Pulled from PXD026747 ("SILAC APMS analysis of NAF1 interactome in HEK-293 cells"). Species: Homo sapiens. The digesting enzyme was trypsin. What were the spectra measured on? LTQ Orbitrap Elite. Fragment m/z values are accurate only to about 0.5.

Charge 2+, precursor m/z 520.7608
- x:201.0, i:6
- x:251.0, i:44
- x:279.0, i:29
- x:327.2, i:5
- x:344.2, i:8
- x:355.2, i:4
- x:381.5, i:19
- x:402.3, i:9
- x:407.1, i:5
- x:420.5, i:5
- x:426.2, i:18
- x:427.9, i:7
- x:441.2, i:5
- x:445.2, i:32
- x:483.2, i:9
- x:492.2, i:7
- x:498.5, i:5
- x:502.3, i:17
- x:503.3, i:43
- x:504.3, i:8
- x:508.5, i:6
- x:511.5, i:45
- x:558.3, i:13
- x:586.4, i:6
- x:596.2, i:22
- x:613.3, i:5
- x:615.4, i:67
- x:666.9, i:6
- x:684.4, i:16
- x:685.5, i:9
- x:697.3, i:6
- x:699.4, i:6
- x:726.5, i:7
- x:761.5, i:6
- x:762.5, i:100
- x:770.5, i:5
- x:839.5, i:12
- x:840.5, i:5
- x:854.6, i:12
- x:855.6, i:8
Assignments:
344.2: y2
445.2: y3
558.3: y4
615.4: y5
762.5: y6
279.0: b2
426.2: b3
483.2: b4
596.2: b5
697.3: b6
327.2: y2-NH3
251.0: a2
511.5: precursor-H2O²⁺
Ranking:
- DYFGLTYR[+6.0201], probability 99%
Molecular formula: C43[13C]6H67N11O14 | Explained intensity: 62% | Bonds covered: 5 of 7 | From protein: Band 4.1-like protein 3 (EPB41L3, Q9Y2J2) | Species: Homo sapiens | Observed mass: 1039.507 Da